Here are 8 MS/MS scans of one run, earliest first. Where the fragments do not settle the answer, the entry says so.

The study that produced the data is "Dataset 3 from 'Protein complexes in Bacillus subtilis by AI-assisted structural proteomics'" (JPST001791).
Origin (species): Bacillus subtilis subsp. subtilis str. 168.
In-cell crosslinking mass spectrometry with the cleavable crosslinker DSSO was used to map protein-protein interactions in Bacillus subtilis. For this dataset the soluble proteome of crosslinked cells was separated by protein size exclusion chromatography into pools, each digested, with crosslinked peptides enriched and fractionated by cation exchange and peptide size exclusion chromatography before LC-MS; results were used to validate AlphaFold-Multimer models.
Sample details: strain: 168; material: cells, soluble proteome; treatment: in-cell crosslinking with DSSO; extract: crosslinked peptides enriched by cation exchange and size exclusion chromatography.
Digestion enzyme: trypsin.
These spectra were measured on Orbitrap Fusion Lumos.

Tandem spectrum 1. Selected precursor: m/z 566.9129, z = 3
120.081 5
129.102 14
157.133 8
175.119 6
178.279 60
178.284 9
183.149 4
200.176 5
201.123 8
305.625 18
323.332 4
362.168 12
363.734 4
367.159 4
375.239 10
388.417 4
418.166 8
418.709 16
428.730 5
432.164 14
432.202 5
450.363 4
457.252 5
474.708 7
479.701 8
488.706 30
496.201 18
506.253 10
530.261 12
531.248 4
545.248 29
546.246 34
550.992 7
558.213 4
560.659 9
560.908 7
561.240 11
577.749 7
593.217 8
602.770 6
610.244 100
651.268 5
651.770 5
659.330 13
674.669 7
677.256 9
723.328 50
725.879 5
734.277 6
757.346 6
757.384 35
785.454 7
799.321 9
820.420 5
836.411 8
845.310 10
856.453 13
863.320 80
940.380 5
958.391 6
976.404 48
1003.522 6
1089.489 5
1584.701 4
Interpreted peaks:
175.119,y1 +R
496.201,y3 +C[+71.0371]M[+15.9949]
610.244,y4 +N
305.625,y4^2
723.328,y5 +L
362.168,y5^2
836.411,y6 +L
418.709,y6^2
677.256,b5
734.277,b6 +G
863.320,b7 +E
432.164,b7^2
976.404,b8 +L
488.706,b8^2
1089.489,b9 +L
545.248,b9^2
432.202,y3-CH4SO
546.246,y4-CH4SO
593.217,y4-NH3
659.330,y5-CH4SO
799.321,b7-CH4SO
845.310,b7-H2O
958.391,b8-H2O
479.701,b8-H2O^2
560.908,precursor-H2O^3
561.240,precursor-NH3^3
Assignment: ERM[+15.9949]DEGELLNC[+71.0371]M[+15.9949]R (0.90)
Source protein: Probable glycolate oxidase iron-sulfur subunit (glcF, P94534)

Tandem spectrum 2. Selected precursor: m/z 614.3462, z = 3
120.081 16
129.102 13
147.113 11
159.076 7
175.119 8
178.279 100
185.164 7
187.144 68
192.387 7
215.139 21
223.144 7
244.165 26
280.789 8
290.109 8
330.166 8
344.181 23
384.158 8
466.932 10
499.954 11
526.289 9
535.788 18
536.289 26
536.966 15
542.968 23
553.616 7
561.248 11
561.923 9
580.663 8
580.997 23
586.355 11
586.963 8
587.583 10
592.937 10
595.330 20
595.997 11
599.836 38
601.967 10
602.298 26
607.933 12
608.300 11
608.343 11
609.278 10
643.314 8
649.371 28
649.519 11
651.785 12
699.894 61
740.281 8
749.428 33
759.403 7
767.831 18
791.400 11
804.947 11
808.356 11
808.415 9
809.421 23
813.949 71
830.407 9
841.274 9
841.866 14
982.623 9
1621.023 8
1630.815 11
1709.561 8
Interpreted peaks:
175.119,y1 +R
535.788,y11^2
599.836,y12^2 +K
649.371,y13^2 +V
699.894,y14^2 +T
749.428,y15^2 +V
499.954,y15^3
813.949,y16^2 +E
542.968,y16^3
580.663,y17^3 +L
215.139,b2 +TL
344.181,b3 +E
804.947,y16-H2O^2
526.289,b5-H2O
187.144,a2
608.343,precursor-H2O^3
330.166,int(EVT)
Assignment: TLEVTVKGPGSGREAAIR (0.90)
Molecular formula: C78H137N25O26; Theoretical neutral mass: 1840.0167 Da; Precursor error: +0.1 ppm; Source protein: Small ribosomal subunit protein uS11 (rpsK, P04969); Order not shown by the fragments: G8-I17

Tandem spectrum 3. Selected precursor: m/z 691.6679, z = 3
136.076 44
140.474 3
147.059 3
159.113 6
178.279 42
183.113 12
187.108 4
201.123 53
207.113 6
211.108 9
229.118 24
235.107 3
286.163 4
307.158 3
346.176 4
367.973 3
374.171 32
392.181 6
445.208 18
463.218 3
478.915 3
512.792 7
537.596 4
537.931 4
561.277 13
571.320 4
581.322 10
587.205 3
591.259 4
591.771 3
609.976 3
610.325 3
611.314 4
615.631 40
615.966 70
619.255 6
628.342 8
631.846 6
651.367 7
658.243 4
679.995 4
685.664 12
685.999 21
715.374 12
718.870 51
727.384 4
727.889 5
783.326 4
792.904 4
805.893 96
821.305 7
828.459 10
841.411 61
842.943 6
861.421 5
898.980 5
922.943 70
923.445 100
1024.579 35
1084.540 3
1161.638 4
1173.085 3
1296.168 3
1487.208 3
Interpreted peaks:
571.320,y5
286.163,y5^2
628.342,y6 +G
715.374,y7 +S
828.459,y8 +L
1024.579,y10 +PV
512.792,y10^2
1161.638,y11 +H
581.322,y11^2
631.846,y12^2 +T
718.870,y13^2 +C[+71.0371]
805.893,y14^2 +C[+71.0371]
841.411,y15^2 +A
561.277,y15^3
922.943,y16^2 +Y
615.631,y16^3
229.118,b2 +EV
392.181,b3 +Y
463.218,b4 +A
610.325,y6-H2O
611.314,y6-NH3
211.108,b2-H2O
374.171,b3-H2O
445.208,b4-H2O
619.255,b5-H2O
201.123,a2
685.664,precursor-H2O^3
685.999,precursor-NH3^3
207.113,int(YA-CO)
235.107,int(YA)
587.205,int(C[+71.0371]C[+71.0371]TH)
136.076,imm Y
615.966,y16^3 iso1
923.445,y16^2 iso1
Assignment: EVYAC[+71.0371]C[+71.0371]THPVLSGPAVER (0.90)
Source protein: Ribose-phosphate pyrophosphokinase (prs, P14193)

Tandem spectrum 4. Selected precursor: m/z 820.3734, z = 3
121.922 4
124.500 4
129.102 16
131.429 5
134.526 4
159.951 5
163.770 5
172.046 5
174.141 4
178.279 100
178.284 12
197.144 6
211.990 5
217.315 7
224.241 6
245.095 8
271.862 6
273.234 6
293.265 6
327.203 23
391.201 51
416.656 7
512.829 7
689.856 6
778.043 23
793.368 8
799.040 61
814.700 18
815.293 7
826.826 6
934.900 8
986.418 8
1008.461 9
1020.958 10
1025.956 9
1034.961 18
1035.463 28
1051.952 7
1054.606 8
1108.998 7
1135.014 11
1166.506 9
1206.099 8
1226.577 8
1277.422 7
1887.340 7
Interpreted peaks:
391.201,y3 +PM[+15.9949]K
1008.461,y18^2
934.900,b17^2
1034.961,b19^2 +TV
129.102,y1-H2O
327.203,y3-CH4SO
1035.463,y19-NH3^2
1025.956,b19-H2O^2
799.040,precursor-CH4SO^3
814.700,precursor-NH3^3
Assignment: KDEADEAATSAM[+15.9949]RDVFDTVPM[+15.9949]K (0.60); or anything else (0.40)

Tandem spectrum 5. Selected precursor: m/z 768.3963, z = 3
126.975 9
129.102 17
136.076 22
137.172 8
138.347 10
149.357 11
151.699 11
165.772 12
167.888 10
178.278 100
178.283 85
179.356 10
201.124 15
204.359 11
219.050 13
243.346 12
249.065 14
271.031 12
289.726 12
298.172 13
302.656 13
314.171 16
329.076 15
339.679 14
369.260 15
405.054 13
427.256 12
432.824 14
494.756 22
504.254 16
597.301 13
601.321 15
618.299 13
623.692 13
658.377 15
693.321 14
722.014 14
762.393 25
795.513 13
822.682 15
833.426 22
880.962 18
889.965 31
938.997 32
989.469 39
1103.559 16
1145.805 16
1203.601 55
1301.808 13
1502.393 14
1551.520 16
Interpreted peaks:
504.254,y4
618.299,y5 +N
989.469,y8 +EEI
1203.601,y10 +TL
601.321,b11^2
129.102,y1-H2O
762.393,precursor-H2O^3
136.076,imm Y
Assignment: KLNNAFQNGITLEEINGHYK (0.90)
Molecular formula: C102H159N29O32; Theoretical neutral mass: 2302.1706 Da; Precursor error: -1.5 ppm; Source protein: Uncharacterized protein YqaP (yqaP, P45913); Order not shown by the fragments: K1-I10, E13-I15, G17-K20

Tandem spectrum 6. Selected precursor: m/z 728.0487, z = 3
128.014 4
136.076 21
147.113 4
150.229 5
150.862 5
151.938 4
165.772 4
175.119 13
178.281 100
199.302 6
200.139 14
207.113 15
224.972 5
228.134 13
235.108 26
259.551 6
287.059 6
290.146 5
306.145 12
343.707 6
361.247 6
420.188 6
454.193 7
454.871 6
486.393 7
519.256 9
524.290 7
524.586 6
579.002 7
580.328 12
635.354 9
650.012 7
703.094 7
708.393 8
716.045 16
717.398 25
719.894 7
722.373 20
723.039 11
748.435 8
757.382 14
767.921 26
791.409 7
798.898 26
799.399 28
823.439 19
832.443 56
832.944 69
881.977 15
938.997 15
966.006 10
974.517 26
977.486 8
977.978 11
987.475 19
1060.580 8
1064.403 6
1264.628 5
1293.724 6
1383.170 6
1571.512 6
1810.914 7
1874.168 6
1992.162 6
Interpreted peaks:
175.119,y1 +R
290.146,y2 +D
717.398,y12^2
767.921,y13^2 +T
832.443,y14^2 +E
881.977,y15^2 +V
938.997,y16^2 +N
974.517,y17^2 +A
650.012,y17^3
235.108,b2 +YA
306.145,b3 +A
420.188,b4 +N
519.256,b5 +V
708.393,y12-H2O^2
823.439,y14-H2O^2
966.006,y17-NH3^2
207.113,a2
722.373,precursor-NH3^3
136.076,imm Y
832.944,y14^2 iso1
Assignment: YAANVETPLLILHGERDDR (0.90)
Molecular formula: C95H152N28O31; Theoretical neutral mass: 2181.1178 Da; Precursor error: +2.9 ppm; Source protein: Uncharacterized peptidase YuxL (yuxL, P39839); Order not shown by the fragments: Y1-A2, P8-D17

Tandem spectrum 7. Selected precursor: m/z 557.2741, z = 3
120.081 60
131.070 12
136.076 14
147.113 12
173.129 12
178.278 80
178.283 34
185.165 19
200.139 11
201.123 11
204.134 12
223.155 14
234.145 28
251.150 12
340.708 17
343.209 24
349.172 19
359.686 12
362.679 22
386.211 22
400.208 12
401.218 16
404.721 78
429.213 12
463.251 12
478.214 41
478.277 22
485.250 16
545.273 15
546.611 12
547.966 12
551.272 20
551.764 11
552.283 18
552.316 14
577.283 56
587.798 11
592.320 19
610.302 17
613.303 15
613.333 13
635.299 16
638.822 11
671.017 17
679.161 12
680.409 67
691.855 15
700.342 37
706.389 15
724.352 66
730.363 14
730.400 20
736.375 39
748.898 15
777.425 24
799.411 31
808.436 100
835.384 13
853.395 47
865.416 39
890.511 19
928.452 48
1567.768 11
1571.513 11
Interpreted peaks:
147.113,y1 +K
234.145,y2 +S
349.172,y3 +D
478.214,y4 +E
577.283,y5 +V
724.352,y6 +F
362.679,y6^2
853.395,y7 +E
835.384,y7-H2O
429.213,b4-H2O
700.342,b6-H2O
799.411,b7-H2O
400.208,b7-H2O^2
928.452,b8-H2O
587.798,b10-H2O^2
551.272,precursor-H2O^3
120.081,imm F
Assignment: EGFIRDVEFVEDSK (0.99)
Molecular formula: C74H112N18O26; Theoretical neutral mass: 1668.7995 Da; Precursor error: +0.6 ppm; Source protein: Small ribosomal subunit protein uS8 (rpsH, P12879); Order not shown by the fragments: E1-V7

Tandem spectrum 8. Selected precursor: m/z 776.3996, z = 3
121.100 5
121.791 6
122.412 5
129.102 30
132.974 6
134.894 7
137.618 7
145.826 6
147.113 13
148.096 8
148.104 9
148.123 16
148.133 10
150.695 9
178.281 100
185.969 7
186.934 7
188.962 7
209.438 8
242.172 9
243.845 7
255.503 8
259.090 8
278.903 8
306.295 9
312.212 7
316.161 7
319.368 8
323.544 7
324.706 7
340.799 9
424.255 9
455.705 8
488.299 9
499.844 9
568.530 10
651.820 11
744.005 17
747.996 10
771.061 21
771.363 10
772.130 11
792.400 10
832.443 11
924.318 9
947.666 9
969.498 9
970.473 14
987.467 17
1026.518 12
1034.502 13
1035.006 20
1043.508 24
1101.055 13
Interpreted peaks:
147.113,y1 +K
832.443,y7
969.498,y8 +H
1026.518,y9 +G
651.820,y11^2 +EF
1043.508,y18^2
970.473,b17^2
1034.502,b18^2 +Q
129.102,y1-H2O
1035.006,b18^2 iso1
Assignment: KLIENNEALEFGHSLEDQIK (0.90)
Molecular formula: C102H163N27O35; Theoretical neutral mass: 2326.1805 Da; Precursor error: -1.5 ppm; Source protein: Uncharacterized methyltransferase YbaJ (ybaJ, P70976); Order not shown by the fragments: K1-L2, I3-L9, E10-F11, S14-D17